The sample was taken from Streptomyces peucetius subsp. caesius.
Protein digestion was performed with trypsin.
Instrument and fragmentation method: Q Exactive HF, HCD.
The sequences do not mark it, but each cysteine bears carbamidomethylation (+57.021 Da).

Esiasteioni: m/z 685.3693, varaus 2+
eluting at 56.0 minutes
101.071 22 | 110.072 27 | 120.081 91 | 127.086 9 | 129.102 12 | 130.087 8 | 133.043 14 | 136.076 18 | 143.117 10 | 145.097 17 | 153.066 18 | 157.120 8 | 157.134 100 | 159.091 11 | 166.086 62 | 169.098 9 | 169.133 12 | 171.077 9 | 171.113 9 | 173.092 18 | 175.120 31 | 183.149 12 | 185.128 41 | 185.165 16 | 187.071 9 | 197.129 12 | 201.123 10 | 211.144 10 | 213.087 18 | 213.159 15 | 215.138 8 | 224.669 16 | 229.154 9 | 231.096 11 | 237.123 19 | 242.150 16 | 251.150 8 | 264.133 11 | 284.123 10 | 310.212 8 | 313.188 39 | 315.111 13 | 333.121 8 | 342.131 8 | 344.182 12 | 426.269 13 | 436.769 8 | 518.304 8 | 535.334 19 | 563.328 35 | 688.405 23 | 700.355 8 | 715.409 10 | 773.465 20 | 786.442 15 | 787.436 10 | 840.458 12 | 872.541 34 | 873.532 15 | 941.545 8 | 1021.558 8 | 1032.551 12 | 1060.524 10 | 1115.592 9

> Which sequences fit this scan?
AIQIHPLVCTAF (99%)

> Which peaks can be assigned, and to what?
166.086 -> y1; 237.123 -> y2; 185.128 -> b2; 313.188 -> b3; 426.269 -> b4; 563.328 -> b5; 773.465 -> b7; 872.541 -> b8; 436.769 -> b8^2; 1032.551 -> b9; 1115.592 -> b10-18; 157.134 -> a2; 535.334 -> a5; 145.097 -> TA-28 internal; 173.092 -> TA internal; 183.149 -> PL-28 internal; 185.165 -> LV-28 internal; 211.144 -> PL internal; 213.159 -> LV internal; 242.150 -> IQ internal; 251.150 -> IH internal; 310.212 -> PLV internal; 315.111 -> CTA-18 internal; 333.121 -> CTA internal; 101.071 -> imm(Q); 110.072 -> imm(H); 120.081 -> imm(F); 133.043 -> imm(C(cam))

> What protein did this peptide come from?
DNA-directed RNA polymerase subunit beta' (rpoC, A0ABY6I9X6), residues 521 to 532.

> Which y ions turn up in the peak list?
y1 and y2.